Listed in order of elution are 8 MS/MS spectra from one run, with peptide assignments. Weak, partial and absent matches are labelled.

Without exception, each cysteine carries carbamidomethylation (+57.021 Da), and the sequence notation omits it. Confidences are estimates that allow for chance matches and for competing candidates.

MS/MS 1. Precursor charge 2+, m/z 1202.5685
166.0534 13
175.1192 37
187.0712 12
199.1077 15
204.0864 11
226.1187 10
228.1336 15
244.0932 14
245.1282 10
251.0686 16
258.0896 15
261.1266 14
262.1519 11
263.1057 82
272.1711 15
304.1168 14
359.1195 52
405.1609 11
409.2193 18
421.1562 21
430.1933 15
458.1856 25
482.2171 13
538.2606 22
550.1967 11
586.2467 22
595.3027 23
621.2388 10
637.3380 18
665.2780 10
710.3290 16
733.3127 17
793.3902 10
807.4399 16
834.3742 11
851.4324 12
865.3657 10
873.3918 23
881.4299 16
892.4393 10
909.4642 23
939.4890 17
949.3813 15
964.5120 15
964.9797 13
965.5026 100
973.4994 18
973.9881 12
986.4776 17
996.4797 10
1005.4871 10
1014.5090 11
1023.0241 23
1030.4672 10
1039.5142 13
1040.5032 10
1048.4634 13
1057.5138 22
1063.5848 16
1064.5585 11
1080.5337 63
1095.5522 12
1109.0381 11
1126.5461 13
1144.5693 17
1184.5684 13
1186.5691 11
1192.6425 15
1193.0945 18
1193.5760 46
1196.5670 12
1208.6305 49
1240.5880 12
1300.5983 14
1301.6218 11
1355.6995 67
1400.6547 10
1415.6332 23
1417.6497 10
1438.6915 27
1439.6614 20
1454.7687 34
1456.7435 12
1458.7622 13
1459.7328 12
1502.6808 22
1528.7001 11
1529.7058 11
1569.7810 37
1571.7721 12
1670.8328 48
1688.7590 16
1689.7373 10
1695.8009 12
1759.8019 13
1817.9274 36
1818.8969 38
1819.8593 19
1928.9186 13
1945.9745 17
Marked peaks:
y(1): 175.12
b(2): 187.07
internal-VQ: 228.13
b(3): 244.09
y(2)-17: 245.13
y(2): 262.15
b(4): 359.12
y(3): 409.22
a(5): 430.19
b(5): 458.19
y(4): 538.26
b(6): 586.25
y(5): 637.34
b(7): 733.31
y(7): 807.44
b(8): 834.37
y(16)^2+: 909.46
b(9): 949.38
y(17)-17^2+: 964.98
y(9): 965.50
y(17)^2+: 973.50
y(18)-17^2+: 1014.51
y(18)^2+: 1023.02
b(10)-18: 1030.47
b(10): 1048.46
y(10): 1080.53
y(20)^2+: 1109.04
y(21)^2+: 1144.57
prec-18^2+: 1193.09
prec-17^2+: 1193.58
y(11): 1208.63
y(12): 1355.70
y(13): 1454.77
y(14): 1569.78
y(15): 1670.83
y(16): 1817.93
y(17)-17: 1928.92
y(17): 1945.97
Likeliest peptide: DAGDVQFTDVFKDGTGIVEFSR isolated at M+1
Estimated confidence: fairly confident, 90%

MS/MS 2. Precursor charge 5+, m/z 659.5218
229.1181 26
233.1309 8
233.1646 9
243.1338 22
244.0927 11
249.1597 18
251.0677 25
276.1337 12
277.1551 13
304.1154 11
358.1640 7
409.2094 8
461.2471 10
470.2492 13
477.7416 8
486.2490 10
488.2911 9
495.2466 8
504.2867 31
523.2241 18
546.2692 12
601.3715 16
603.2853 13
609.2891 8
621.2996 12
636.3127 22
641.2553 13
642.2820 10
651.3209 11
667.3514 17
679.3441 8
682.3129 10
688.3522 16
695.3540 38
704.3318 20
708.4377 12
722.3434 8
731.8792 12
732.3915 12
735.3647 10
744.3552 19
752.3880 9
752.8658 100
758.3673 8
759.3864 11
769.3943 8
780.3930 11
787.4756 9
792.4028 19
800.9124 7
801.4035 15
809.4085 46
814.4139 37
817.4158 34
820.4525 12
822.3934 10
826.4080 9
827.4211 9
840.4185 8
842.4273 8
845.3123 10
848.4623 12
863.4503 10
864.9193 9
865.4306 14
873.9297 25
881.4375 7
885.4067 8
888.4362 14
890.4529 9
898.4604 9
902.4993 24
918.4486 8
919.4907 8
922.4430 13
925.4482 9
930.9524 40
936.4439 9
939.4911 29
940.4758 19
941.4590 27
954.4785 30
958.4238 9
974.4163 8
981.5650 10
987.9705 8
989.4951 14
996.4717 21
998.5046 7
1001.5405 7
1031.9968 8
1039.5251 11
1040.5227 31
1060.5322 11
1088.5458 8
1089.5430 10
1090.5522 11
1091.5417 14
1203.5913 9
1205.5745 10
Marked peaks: no ion series assigned
Likeliest peptide: no confident match

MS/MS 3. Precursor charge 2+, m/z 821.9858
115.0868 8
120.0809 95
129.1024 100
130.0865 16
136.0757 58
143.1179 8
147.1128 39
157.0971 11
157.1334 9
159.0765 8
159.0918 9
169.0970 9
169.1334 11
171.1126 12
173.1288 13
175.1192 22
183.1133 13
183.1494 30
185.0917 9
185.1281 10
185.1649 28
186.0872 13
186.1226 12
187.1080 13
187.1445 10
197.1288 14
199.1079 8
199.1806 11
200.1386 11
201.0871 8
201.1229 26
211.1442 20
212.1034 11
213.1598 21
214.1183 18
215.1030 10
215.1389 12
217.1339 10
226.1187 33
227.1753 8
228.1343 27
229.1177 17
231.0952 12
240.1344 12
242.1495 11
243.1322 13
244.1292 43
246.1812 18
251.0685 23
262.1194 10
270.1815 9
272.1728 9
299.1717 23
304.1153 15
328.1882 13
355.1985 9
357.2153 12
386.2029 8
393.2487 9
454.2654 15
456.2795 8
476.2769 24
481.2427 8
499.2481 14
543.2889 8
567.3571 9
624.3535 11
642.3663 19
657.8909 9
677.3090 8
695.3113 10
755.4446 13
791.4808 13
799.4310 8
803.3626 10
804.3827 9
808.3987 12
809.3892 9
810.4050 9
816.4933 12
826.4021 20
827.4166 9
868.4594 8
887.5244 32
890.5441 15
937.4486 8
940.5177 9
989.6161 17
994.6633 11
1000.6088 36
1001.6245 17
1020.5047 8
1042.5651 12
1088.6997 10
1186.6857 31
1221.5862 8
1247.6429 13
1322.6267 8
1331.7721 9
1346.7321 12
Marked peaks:
y(1)-18: 129.10
y(1)-17: 130.09
y(1): 147.11
immonium W: 159.09
a(2): 185.16
b(2): 213.16
y(2): 246.18
internal-LAN: 299.17
b(3): 328.19
y(3)-18: 357.22
b(4): 456.28
y(4): 476.28
b(5)-18: 624.35
b(5): 642.37
y(11)^2+: 657.89
b(6): 755.44
y(7): 816.49
y(8): 887.52
b(8): 940.52
y(9): 1000.61
y(10): 1186.69
Likeliest peptide: VLDKWLANLITEVK isolated at M+1
Estimated confidence: leaning, 65%
Next best: VIDKWLANLITEVK isolated at M+1, doubtful, 30%
The I/L forms fit the peaks equally well.

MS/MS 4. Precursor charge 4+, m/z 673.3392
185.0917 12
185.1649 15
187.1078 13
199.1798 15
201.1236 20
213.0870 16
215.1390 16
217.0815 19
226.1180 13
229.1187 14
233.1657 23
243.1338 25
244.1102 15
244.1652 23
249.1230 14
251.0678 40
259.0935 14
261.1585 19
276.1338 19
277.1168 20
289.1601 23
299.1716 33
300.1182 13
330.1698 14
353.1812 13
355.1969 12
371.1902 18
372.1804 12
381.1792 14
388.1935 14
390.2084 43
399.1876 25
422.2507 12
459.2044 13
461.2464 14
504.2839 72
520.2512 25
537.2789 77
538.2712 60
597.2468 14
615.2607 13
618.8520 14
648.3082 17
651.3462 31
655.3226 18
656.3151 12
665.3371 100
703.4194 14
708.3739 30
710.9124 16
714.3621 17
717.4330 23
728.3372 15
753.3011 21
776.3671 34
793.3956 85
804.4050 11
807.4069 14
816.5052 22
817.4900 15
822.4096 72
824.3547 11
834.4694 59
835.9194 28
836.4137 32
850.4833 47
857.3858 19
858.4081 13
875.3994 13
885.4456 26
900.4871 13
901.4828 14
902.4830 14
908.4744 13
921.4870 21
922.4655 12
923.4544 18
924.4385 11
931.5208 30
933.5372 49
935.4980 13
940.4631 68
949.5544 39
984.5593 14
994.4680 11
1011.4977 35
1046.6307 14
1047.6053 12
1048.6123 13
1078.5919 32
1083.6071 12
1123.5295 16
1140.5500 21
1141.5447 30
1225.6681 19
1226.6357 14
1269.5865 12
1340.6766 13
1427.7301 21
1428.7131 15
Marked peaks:
a(2): 249.12
b(2): 277.12
y(3)-17: 390.21
y(4): 504.28
y(11)^2+: 618.85
y(6): 703.42
y(13)^2+: 710.91
b(6): 753.30
b(7): 824.35
y(7): 850.48
y(8): 949.55
y(9): 1048.61
Likeliest peptide: FEFDDVAADCVLASTVVFAKPPYK isolated at M+1
Estimated confidence: fairly confident, 90%

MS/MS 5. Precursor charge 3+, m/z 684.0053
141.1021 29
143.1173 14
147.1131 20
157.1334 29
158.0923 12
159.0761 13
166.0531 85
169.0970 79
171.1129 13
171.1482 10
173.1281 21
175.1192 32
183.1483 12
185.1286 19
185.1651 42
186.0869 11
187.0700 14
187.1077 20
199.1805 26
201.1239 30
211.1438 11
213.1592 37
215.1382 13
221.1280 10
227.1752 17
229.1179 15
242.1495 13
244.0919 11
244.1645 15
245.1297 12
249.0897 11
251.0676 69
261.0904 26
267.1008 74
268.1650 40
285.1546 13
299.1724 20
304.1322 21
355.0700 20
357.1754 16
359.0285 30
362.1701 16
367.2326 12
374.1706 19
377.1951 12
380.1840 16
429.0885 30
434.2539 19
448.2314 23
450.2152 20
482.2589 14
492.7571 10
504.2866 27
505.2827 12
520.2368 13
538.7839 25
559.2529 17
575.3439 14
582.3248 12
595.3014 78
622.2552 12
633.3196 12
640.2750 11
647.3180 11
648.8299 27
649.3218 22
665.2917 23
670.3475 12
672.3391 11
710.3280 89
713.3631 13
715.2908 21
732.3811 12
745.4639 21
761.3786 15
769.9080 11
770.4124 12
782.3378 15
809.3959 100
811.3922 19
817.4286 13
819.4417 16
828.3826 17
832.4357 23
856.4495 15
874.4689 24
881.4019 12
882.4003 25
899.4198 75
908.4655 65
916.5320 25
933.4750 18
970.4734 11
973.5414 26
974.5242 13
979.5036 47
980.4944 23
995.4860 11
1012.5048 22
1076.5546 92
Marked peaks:
a(2): 157.13
y(1): 166.05
b(2): 185.13
y(2)-18: 249.09
y(2): 267.10
internal-VNA: 285.15
internal-NAI: 299.17
y(3)-18: 362.17
y(3): 380.18
b(8)^2+: 450.22
y(5)-18: 622.26
b(12)^2+: 648.83
b(6): 670.35
b(8)-18: 881.40
b(8)-17: 882.40
b(8): 899.42
b(17)-18^2+: 933.48
b(9)-17: 995.49
b(9): 1012.50
Likeliest peptide: ALKNNENDIVNAIMELTM(+15.99) isolated at M+1
Estimated confidence: fairly confident, 95%

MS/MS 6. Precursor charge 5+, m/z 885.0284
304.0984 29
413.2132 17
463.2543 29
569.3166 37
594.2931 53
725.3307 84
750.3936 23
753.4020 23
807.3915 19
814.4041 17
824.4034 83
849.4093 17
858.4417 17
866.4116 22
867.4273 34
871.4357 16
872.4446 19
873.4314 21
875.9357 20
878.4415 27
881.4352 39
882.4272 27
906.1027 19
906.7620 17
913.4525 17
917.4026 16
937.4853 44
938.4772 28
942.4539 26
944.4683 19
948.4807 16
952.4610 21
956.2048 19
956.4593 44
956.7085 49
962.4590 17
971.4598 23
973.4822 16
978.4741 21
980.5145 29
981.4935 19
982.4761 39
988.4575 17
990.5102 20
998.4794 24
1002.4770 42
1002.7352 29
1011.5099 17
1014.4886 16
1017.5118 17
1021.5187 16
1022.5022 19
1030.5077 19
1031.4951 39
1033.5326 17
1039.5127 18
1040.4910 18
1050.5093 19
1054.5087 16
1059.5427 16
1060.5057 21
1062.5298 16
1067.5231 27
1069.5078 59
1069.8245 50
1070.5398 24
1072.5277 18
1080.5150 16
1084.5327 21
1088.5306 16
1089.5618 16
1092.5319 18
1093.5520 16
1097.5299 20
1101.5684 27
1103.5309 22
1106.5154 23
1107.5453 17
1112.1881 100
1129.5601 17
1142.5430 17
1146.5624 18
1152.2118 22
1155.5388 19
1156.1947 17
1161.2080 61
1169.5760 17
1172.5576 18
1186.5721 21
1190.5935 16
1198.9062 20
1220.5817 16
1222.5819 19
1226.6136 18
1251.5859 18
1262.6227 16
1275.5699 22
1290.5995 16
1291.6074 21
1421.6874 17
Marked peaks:
internal-LGQN: 413.21
y(4): 463.25
b(5): 569.32
y(5): 594.29
y(6): 725.33
b(7): 753.40
y(7): 824.40
b(25)^3+: 906.10
b(9): 937.49
y(18)-18^2+: 1040.49
b(19)-17^2+: 1059.54
y(9)-17: 1067.52
y(28)^3+: 1080.52
b(30)^3+: 1112.19
y(20)^2+: 1142.54
b(31)^3+: 1161.21
b(32)^3+: 1198.91
y(32)^3+: 1222.58
y(33)^3+: 1251.59
b(12)-17: 1291.61
Likeliest peptide: RLGQNPSPSELEDLIRDVDADNSGHIDFNEFLVMMSQTK isolated at M+3
Estimated confidence: leaning, 80%
Next best: RLGQNPSPSELEDLIRDVDADN(+0.98)SGHIDFNEFLVMMSQTK isolated at M+2, doubtful, 5%
A deamidated peptide is hard to tell from a heavier isotope of the unmodified one.

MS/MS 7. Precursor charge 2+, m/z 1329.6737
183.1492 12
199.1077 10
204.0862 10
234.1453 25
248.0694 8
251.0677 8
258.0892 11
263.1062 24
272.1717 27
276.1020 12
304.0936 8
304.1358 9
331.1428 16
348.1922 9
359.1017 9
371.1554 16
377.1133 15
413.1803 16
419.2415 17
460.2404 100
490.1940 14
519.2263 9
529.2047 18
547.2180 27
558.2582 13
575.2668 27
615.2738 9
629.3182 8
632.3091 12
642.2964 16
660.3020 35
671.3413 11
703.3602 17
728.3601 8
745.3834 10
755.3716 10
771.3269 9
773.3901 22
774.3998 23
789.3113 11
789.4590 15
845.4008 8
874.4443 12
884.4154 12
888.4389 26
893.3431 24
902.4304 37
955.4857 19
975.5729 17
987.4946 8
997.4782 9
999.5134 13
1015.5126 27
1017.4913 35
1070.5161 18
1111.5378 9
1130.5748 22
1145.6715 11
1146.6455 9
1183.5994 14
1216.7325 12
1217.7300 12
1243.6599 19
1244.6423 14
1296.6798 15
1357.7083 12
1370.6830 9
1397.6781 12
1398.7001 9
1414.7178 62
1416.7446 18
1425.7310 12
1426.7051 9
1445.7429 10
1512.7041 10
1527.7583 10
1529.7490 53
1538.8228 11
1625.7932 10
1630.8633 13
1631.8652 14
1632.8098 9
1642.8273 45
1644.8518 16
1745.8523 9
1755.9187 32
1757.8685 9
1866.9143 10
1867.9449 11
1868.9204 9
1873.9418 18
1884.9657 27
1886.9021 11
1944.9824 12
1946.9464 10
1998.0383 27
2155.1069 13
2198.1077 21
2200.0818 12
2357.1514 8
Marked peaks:
y(2): 234.15
internal-CS: 248.07
b(3): 331.14
internal-CSE-18: 359.10
internal-CSE: 377.11
y(4): 460.24
internal-ICSE: 490.19
a(5): 519.23
b(5)-18: 529.20
b(5): 547.22
y(5): 575.27
a(6): 632.31
b(6)-18: 642.30
b(6): 660.30
y(6): 703.36
b(7)-18: 755.37
b(7): 773.39
y(7): 774.40
b(8)-18: 884.42
y(8): 888.44
b(8): 902.43
y(18)^2+: 999.51
b(9): 1015.51
y(9): 1017.49
y(10): 1130.57
y(11): 1243.66
y(12): 1357.71
b(13)-17: 1397.68
y(13): 1414.72
y(14)-17: 1512.70
b(14): 1527.76
y(14): 1529.75
y(15)-17: 1625.79
y(15): 1642.83
y(16): 1755.92
b(17)-17: 1866.91
y(17)-17: 1867.94
y(17): 1884.97
y(18): 1998.04
b(20): 2198.11
Likeliest peptide: GICSEILELLDGNLIENAKDPESK isolated at M+1
Estimated confidence: confident, 99%

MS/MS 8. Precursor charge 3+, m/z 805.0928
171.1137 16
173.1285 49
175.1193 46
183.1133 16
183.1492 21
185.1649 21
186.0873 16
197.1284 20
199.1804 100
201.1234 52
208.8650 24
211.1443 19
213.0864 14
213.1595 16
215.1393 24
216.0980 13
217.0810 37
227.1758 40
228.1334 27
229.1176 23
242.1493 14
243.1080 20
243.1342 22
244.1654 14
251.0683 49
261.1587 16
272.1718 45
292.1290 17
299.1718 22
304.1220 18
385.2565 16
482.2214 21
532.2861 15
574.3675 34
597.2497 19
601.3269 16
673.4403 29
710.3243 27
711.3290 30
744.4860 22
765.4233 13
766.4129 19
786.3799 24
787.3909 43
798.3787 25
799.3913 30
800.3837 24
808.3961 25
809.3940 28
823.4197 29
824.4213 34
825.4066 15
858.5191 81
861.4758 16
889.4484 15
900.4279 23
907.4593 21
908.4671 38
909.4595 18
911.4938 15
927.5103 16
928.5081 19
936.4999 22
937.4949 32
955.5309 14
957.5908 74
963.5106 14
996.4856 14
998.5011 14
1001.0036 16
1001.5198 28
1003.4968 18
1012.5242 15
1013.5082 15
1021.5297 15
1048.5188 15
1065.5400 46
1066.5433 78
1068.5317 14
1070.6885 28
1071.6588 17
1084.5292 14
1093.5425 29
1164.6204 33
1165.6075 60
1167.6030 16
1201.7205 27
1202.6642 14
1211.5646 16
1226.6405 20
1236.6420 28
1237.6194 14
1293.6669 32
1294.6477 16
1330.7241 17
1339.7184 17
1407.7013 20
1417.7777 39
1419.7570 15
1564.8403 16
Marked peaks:
y(1): 175.12
a(2): 199.18
b(2): 227.18
internal-IGQ: 299.17
y(3)-17: 385.26
y(5): 574.37
y(6): 673.44
y(7): 744.49
y(8): 858.52
y(9): 957.59
y(18)^2+: 1001.00
y(10): 1070.69
y(20)-18^2+: 1084.53
y(20)^2+: 1093.54
y(11): 1201.72
b(11): 1211.56
y(13): 1417.78
y(14): 1564.84
Likeliest peptide: LIGQSSDFFSEMIVNAVTAVKR isolated at M+1
Estimated confidence: confident, 99%

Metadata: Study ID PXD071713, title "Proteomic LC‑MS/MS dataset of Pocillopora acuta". The biological material was derived from Pocillopora acuta. Sample conditions: material: whole larvae (pool of 10); time: planula larva. Protein cleavage by trypsin. Peptides were fragmented with HCD and the spectra were recorded on Q Exactive HF.